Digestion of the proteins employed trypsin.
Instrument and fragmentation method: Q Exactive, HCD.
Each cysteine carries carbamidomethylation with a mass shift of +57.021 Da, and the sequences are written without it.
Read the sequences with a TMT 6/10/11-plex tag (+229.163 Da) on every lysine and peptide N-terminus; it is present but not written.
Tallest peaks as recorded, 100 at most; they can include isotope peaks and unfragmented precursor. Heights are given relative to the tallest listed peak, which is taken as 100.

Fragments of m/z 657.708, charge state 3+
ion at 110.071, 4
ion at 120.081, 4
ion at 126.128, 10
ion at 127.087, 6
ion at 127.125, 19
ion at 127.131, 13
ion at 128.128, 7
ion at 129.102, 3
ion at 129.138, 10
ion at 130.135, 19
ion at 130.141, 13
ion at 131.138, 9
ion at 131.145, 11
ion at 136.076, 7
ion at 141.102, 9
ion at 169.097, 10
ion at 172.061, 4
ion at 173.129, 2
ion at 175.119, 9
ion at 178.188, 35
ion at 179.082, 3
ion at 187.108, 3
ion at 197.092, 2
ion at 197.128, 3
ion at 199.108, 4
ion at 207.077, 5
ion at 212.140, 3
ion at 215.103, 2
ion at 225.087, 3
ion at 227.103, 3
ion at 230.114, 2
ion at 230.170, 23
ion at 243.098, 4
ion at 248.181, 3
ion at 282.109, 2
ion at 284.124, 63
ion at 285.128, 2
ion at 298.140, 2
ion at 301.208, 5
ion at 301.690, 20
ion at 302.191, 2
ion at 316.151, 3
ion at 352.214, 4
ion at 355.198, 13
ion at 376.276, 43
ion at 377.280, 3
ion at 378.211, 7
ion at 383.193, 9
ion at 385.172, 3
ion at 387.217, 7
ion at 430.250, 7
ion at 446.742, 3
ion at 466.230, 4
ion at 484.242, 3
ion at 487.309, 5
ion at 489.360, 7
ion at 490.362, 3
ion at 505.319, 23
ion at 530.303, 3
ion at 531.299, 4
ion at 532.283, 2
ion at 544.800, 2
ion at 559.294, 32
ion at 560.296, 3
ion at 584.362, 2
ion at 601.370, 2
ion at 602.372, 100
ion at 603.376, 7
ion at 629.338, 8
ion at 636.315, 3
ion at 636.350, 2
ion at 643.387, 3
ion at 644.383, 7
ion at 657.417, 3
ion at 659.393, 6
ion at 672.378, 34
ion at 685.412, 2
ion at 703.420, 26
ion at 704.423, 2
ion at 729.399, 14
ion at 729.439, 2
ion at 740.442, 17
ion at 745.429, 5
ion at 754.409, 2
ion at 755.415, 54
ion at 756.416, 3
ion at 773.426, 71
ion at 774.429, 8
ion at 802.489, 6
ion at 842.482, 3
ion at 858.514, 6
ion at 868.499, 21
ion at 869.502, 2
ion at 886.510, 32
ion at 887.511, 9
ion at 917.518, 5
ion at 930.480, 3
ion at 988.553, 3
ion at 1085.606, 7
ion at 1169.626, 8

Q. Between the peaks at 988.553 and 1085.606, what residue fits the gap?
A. The spacing of 97.053 matches proline (P), whose residue mass is 97.053.

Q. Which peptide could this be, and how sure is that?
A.
* AEEITIPADVTPEK | near certain

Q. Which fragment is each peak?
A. 126.128 reporter, 127.125 reporter, 127.131 reporter, 128.128 reporter, 129.138 reporter, 130.135 reporter, 130.141 reporter, 131.138 reporter, 131.145 reporter, 141.102 internal PA-CO, 169.097 internal PA, 187.108 internal DV-CO, 199.108 internal TP, 215.103 internal DV, 227.103 internal PE, 230.170 intact tag, 284.124 internal PAD, 285.128 internal PAD+i, 298.140 internal DVT-H2O, 301.208 b1, 301.690 y3^2, 302.191 y3^2+i, 316.151 internal DVT, 352.214 y4^2, 376.276 y1, 377.280 y1+i, 383.193 internal PADV, 430.250 b2, 484.242 internal PADVT, 487.309 y2-H2O, 505.319 y2, 531.299 a3, 559.294 b3, 560.296 b3+i, 584.362 y3-H2O, 602.372 y3, 603.376 y3+i, 644.383 a4, 672.378 b4, 685.412 y4-H2O, 703.420 y4, 704.423 y4+i, 745.429 a5, 755.415 b5-H2O, 756.416 b5-H2O+i, 773.426 b5, 774.429 b5+i, 802.489 y5, 858.514 a6, 868.499 b6-H2O, 869.502 b6-H2O+i, 886.510 b6, 887.511 b6+i, 917.518 y6, 988.553 y7, 1085.606 y8, 1169.626 b9

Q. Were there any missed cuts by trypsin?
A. No missed sites.

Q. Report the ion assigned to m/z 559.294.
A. m/z 559.294 is labelled b3, which refers to the first 3 residues (AEE), charge 1+.